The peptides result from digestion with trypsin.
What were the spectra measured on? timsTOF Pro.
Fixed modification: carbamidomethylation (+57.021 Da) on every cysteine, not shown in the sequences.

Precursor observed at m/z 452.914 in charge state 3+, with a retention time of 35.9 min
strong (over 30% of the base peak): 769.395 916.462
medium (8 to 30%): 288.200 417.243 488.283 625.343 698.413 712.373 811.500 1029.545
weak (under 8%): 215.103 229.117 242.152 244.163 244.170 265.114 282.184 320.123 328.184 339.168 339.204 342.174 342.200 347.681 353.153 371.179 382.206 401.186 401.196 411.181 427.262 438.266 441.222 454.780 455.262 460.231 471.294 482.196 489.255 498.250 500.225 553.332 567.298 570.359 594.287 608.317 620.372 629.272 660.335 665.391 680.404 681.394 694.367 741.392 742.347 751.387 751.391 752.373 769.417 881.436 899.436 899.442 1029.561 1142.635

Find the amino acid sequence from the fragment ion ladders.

Neutral mass 1355.720 Da (precursor m/z 452.914, 3+).

Starting from water plus a proton (19.018), the y series reads from the C-terminus:
y2 288.200: +269.182 = a gap (could be L/I + R, in either order)
y3 417.243: +129.043 = E
y4 488.283: +71.040 = A
y5 625.343: +137.060 = H
y6 712.373: +87.030 = S
y7 769.395: +57.022 = G
y8 916.462: +147.067 = F
y9 1029.545: +113.083 = L/I
y10 1142.635: +113.090 = L/I
How far from the last y ion to MH+? 214.09 = a gap (could be D + V, in either order)

Take a proton (1.007) as the start and read the b series from the N-terminus:
b2 215.103: +214.096 = a gap (could be D + V, in either order)
b3 328.184: +113.081 = L/I

So far the sequence reads [214.096]LLFGSHAE[269.182], with masses in place of the unread parts. Each L may be isoleucine.

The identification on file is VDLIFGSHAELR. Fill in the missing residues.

VD weighs 214.095, for the gap of 214.096.
LR weighs 269.185, for the gap of 269.182.
Total: 1355.720 Da calculated, 1355.720 Da from the precursor.

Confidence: 99%
Assignments: 215.10 b2 | 229.12 internal DL | 288.20 y2 | 328.18 b3 | 342.20 internal DLI | 347.68 y6-H2O²⁺ | 353.15 internal GSHA | 417.24 y3 | 488.28 y4 | 608.32 y5-NH3 | 625.34 y5 | 694.37 y6-H2O | 712.37 y6 | 751.39 y7-H2O | 752.37 y7-NH3 | 769.40 y7 | 899.44 y8-NH3 | 916.46 y8 | 1029.55 y9 | 1142.64 y10